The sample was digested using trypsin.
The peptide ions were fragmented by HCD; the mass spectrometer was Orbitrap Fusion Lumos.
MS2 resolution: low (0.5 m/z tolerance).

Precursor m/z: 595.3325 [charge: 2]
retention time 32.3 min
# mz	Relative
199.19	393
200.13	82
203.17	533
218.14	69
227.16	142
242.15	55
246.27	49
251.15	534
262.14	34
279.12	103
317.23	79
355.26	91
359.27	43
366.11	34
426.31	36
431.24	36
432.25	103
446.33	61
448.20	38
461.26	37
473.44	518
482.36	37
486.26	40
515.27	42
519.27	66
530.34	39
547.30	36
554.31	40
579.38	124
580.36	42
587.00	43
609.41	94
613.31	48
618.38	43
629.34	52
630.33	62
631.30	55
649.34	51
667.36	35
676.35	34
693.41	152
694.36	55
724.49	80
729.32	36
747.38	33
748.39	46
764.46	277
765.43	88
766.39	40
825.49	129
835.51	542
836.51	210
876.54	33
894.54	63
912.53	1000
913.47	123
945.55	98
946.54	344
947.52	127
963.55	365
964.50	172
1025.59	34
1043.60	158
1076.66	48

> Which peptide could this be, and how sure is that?
LLQAANFDVAK [99%]

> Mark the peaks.
y2 = 218.14, y3 = 317.23, y4 = 432.25, y5 = 579.38, y6 = 693.41, y7 = 764.46, y8 = 835.51, y9 = 963.55, y9^2 = 482.36, y10 = 1076.66, b2 = 227.16, b3 = 355.26, b4 = 426.31, b10 = 1043.60, y6-NH3 = 676.35, y7-NH3 = 747.38, y9-H2O = 945.55, y9-NH3 = 946.54, y9-H2O^2 = 473.44, b10-H2O = 1025.59, a2 = 199.19, y5 iso1 = 580.36, y6 iso1 = 694.36, y7 iso1 = 765.43, y8 iso1 = 836.51, y9-NH3 iso1 = 947.52, y9 iso1 = 964.50

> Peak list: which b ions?
b2, b3, b4 and b10.

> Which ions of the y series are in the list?
y2, y3, y4, y5, y6, y7, y8, y9 and y10.

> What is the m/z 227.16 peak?
The peak at m/z 227.16 belongs to b2, i.e. the first 2 residues (LL), charge 1+.

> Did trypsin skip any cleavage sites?
Missed sites: 0.